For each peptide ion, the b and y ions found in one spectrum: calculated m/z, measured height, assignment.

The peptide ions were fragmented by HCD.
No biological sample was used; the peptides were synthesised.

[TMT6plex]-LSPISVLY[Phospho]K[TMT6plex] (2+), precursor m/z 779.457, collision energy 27
343.25,70 = b(1)
376.28,18 = y(1)
430.29,100 = b(2)
564.82,7 = y(7) 2+
608.33,12 = y(8) 2+
619.31,15 = y(2)
640.42,35 = b(4)
727.46,15 = b(5)
732.39,29 = y(3)
826.52,21 = b(6)
831.46,17 = y(4)
918.49,26 = y(5)
939.61,6 = b(7)
1031.57,5 = y(6)
1128.63,58 = y(7)
1182.64,6 = b(8)
1215.66,34 = y(8)

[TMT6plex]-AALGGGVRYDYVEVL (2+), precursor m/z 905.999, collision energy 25
132.10,2 = y(1)
231.17,5 = y(2)
301.21,10 = b(1)
360.21,2 = y(3)
372.24,10 = b(2)
456.28,4 = b(8) 2+
485.33,12 = b(3)
537.82,1 = b(9) 2+
542.35,3 = b(4)
595.33,53 = b(10) 2+
599.37,1 = b(5)
656.39,1 = b(6)
676.86,8 = b(11) 2+
726.40,17 = b(12) 2+
755.46,2 = b(7)
790.92,89 = b(13) 2+
840.45,100 = b(14) 2+
1189.65,2 = b(10)
1269.65,2 = y(11)
1326.67,7 = y(12)
1352.72,1 = b(11)
1439.75,2 = y(13)
1451.78,2 = b(12)
1510.79,3 = y(14)
1580.83,1 = b(13)

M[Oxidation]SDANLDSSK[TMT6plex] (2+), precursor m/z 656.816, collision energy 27
235.07,21 = b(2)
350.10,21 = b(3)
376.28,19 = y(1)
421.14,21 = b(4)
446.75,2 = y(6) 2+
463.31,24 = y(2)
482.27,1 = y(7) 2+
535.18,17 = b(5)
550.34,50 = y(3)
665.37,100 = y(4)
763.29,8 = b(7)
778.45,37 = y(5)
850.32,2 = b(8)
892.49,32 = y(6)
963.53,14 = y(7)
1078.56,8 = y(8)
1165.59,3 = y(9)

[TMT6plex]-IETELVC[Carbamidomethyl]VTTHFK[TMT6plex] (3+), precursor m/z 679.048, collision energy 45
330.71,9 = y(3) 2+
343.25,16 = b(1)
376.28,40 = y(1)
472.30,19 = b(2)
523.34,59 = y(2)
573.34,19 = b(3)
660.40,16 = y(3)
702.39,100 = b(4)
761.45,7 = y(4)
815.47,63 = b(5)
862.50,6 = y(5)
914.54,21 = b(6)
961.57,1 = y(6)
1074.57,5 = b(7)
1121.60,1 = y(7)

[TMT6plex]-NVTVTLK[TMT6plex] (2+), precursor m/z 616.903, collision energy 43
344.21,100 = b(1)
376.28,65 = y(1)
443.28,54 = b(2)
489.36,29 = y(2)
544.33,63 = b(3)
590.41,53 = y(3)
643.40,35 = b(4)
689.48,20 = y(4)
744.45,25 = b(5)
790.52,27 = y(5)
857.53,7 = b(6)
889.59,13 = y(6)

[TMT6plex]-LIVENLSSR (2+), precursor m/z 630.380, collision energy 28
175.12,39 = y(1)
262.15,7 = y(2)
343.25,100 = b(1)
349.18,8 = y(3)
456.34,49 = b(2)
462.27,5 = y(4)
555.41,30 = b(3)
576.31,65 = y(5)
684.45,53 = b(4)
705.35,22 = y(6)
798.49,33 = b(5)
804.42,46 = y(7)
911.58,25 = b(6)
917.51,68 = y(8)
998.61,16 = b(7)
1085.64,13 = b(8)

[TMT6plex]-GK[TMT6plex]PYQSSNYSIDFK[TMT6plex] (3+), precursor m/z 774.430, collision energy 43
287.19,18 = b(1)
322.73,18 = b(2) 2+
371.25,3 = b(3) 2+
376.28,70 = y(1)
452.79,23 = b(4) 2+
516.82,44 = b(5) 2+
523.34,100 = y(2)
560.33,24 = b(6) 2+
603.85,18 = b(7) 2+
638.37,51 = y(3)
644.45,27 = b(2)
660.87,39 = b(8) 2+
742.40,6 = b(9) 2+
751.46,11 = y(4)
785.92,3 = b(10) 2+
838.49,16 = y(5)
899.97,2 = b(12) 2+
904.57,5 = b(4)
1001.55,5 = y(6)
1032.62,4 = b(5)
1320.73,2 = b(8)

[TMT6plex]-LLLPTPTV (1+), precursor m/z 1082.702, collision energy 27
316.19,17 = y(3)
343.25,12 = b(1)
417.23,1 = y(4)
456.34,36 = b(2)
514.29,11 = y(5)
569.42,100 = b(3)
627.37,3 = y(6)
666.48,2 = b(4)
767.52,12 = b(5)

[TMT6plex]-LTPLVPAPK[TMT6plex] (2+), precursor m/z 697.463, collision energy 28
343.25,31 = b(1)
376.28,1 = y(1)
444.30,64 = b(2)
473.33,42 = y(2)
475.82,2 = y(7) 2+
526.34,4 = y(8) 2+
544.37,2 = y(3)
641.42,100 = y(4)
654.44,16 = b(4)
740.49,9 = y(5)
753.51,64 = b(5)
853.57,1 = y(6)
921.60,11 = b(7)
950.62,36 = y(7)
1051.67,11 = y(8)